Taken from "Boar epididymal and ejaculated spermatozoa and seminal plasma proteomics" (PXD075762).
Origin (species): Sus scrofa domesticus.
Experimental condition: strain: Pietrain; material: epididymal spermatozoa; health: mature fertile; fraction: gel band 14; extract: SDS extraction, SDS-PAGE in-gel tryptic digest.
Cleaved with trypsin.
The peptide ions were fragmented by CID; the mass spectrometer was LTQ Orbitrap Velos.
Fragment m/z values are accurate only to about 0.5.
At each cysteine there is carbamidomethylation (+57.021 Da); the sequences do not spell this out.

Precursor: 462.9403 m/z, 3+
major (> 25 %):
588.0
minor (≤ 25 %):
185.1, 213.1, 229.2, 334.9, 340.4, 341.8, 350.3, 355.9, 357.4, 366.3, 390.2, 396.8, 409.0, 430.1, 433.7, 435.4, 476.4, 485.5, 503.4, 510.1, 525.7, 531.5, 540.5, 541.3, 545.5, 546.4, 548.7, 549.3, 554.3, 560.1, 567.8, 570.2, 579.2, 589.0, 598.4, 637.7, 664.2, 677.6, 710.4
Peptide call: LVLDRISSLSQR
Confidence in the match: confident, 99%
Modified residues: none
Monoisotopic mass: 1385.7991 Da
Intensity explained: 57%
Cleavages seen: 4 of 11
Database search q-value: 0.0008
Precursor neutral mass: 1385.799 Da
Order taken from the database: L1-V2, D4-I6, L9-R12
Assignments:
mz,ion
588.0,y10++
185.1,a2
213.1,b2
531.5,y9++
710.4,b6
677.6,y6
355.9,b6++
503.4,y4